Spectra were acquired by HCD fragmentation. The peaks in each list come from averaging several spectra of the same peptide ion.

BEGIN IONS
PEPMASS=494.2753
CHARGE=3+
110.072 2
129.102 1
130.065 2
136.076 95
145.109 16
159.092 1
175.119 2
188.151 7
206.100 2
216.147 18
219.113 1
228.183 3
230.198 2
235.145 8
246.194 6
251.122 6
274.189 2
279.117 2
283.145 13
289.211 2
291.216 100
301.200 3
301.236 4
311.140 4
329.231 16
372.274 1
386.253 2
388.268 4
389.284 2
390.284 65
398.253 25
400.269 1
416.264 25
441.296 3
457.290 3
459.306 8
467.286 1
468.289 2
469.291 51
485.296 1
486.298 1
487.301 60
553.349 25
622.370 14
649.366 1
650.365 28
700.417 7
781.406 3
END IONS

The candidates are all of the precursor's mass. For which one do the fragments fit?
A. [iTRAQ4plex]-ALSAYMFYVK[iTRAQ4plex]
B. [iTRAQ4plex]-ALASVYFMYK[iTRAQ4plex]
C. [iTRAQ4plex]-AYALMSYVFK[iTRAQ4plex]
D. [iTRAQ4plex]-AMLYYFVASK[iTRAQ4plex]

Choice A ([iTRAQ4plex]-ALSAYMFYVK[iTRAQ4plex]). Compare the matched b and y ions: 10 for A, 5 for B, 4 for C and 2 for D.

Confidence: secure, 99%
Annotation:
ion	m/z
y(1)	291.216
imm Y	136.076
y(2)	390.284
b(4)	487.301
b(4)-H2O	469.291
b(5)	650.365
b(3)-H2O	398.253
y(3)	553.349
b(3)	416.264
b(1)	216.147
b(2)	329.231
whole tag	145.109
a(5)	622.370
internal-FY-CO	283.145
a(4)	459.306
y(4)	700.417
a(1)	188.151
internal-MF-CO	251.122
a(3)	388.268
a(2)	301.236
internal-FY	311.140
b(6)	781.406
internal-MF	279.117
y(1)-NH3	274.189
y(2)-H2O	372.274